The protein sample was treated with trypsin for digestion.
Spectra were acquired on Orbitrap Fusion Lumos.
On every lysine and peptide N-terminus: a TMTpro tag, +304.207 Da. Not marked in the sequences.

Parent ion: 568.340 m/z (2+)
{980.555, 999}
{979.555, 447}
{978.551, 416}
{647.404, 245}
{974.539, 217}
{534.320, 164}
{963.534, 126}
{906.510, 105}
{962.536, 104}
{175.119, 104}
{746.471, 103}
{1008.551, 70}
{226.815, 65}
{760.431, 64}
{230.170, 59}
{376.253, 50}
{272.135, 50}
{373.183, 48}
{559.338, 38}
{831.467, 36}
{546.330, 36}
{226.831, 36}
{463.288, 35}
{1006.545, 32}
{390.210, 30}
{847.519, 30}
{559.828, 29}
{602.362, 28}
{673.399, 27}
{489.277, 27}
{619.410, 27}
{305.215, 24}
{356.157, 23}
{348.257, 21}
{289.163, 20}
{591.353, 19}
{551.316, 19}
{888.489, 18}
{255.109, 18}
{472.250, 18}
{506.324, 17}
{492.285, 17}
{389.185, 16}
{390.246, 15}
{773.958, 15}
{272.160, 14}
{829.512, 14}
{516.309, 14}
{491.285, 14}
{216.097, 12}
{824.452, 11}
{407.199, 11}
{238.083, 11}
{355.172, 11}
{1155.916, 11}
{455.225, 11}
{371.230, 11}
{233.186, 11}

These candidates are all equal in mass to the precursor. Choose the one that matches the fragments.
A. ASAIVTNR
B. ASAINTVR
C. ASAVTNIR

ASAIVTNR, labeled A. The number of matched b and y ions is 13 for A, 9 for B and 7 for C.

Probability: 99%
Explained peaks:
y1: 175.12
y2-NH3: 272.14
internal SAI: 272.16
y2: 289.16
tag ion: 305.22
a1: 348.26
internal SAIV: 371.23
y3-NH3: 373.18
b1: 376.25
y3: 390.21
b2: 463.29
y4-NH3: 472.25
y4: 489.28
a3: 506.32
b3-H2O: 516.31
b3: 534.32
parent-H2O++: 559.34
parent-NH3++: 559.83
y5: 602.36
a4: 619.41
b4: 647.40
y6: 673.40
b5: 746.47
y7: 760.43
b6-H2O: 829.51
b6: 847.52